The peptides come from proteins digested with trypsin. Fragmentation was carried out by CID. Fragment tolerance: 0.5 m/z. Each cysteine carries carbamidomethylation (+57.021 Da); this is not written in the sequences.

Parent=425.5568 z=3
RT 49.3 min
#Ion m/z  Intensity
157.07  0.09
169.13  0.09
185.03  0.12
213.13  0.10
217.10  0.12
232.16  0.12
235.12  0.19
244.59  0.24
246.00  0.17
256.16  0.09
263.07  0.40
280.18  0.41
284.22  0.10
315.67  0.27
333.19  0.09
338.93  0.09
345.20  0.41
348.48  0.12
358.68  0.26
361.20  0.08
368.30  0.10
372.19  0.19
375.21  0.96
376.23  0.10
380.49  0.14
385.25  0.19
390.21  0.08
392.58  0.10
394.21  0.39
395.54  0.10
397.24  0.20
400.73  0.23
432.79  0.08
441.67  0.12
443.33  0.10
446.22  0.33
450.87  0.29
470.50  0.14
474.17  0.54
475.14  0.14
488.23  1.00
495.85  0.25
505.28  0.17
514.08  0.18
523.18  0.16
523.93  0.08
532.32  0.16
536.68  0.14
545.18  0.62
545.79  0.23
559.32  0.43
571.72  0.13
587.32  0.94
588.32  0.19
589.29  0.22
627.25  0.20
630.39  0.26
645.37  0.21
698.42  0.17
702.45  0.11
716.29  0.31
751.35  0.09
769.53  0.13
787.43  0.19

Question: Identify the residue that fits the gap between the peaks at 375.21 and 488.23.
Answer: The match is leucine or isoleucine (L/I): gap 113.02, residue mass 113.08.

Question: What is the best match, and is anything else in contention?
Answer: ETETALAALEAR [0.99]

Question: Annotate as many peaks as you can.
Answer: 157.07 = y1-H2O; 213.13 = b2-H2O; 280.18 = y5^2; 315.67 = y6^2; 358.68 = b7^2; 372.19 = y7^2; 375.21 = y3; 376.23 = y3 isotope; 394.21 = b8^2; 450.87 = b9^2; 488.23 = y4; 532.32 = b5; 559.32 = y5; 630.39 = y6; 645.37 = b6; 716.29 = b7; 787.43 = b8

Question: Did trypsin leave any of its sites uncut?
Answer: None were missed.